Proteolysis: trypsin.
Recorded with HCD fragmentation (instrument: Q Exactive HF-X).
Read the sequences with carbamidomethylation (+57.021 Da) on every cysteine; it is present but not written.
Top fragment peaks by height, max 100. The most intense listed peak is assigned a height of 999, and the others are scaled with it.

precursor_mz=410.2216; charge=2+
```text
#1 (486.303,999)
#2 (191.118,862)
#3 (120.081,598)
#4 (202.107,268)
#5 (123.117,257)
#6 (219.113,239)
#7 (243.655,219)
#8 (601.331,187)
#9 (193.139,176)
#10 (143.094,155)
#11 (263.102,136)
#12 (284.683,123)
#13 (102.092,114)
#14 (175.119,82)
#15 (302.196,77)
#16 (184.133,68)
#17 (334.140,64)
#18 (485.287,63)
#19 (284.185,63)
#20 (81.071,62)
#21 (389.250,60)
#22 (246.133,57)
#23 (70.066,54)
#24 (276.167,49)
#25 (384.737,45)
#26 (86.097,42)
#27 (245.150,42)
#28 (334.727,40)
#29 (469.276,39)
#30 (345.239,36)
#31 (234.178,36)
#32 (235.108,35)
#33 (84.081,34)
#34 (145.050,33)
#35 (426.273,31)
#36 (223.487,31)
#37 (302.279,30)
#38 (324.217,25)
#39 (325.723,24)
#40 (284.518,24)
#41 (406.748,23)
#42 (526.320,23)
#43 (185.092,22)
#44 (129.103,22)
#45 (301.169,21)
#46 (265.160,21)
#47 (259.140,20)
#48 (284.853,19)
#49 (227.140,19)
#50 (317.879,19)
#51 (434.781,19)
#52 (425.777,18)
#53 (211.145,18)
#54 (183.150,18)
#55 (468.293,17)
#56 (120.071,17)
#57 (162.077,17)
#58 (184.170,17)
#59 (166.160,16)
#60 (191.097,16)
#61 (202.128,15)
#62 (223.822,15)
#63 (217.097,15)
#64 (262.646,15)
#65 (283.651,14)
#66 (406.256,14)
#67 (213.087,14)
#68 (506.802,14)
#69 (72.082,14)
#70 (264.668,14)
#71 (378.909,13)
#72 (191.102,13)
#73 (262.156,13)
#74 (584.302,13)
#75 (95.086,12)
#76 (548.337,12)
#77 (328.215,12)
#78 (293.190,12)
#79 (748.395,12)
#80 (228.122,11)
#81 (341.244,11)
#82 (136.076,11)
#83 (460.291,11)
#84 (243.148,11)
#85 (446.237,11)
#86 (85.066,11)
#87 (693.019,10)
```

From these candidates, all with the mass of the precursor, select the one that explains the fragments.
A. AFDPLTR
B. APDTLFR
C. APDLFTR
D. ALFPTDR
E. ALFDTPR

A
The b and y ions that match come to 10 for A, 2 for B, 3 for C, 2 for D and 2 for E.

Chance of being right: 99%
Assignments: 175.119 = y1 | 276.167 = y2 | 389.250 = y3 | 486.303 = y4 | 243.655 = y4++ | 601.331 = y5 | 301.169 = y5++ | 748.395 = y6 | 219.113 = b2 | 334.140 = b3 | 259.140 = y2-NH3 | 468.293 = y4-H2O | 469.276 = y4-NH3 | 584.302 = y5-NH3 | 191.118 = a2 | 183.150 = int(PL-CO) | 185.092 = int(DP-CO) | 211.145 = int(PL) | 213.087 = int(DP) | 235.108 = int(FD-CO) | 263.102 = int(FD) | 70.066 = immonium P | 86.097 = immonium L/I | 120.081 = immonium F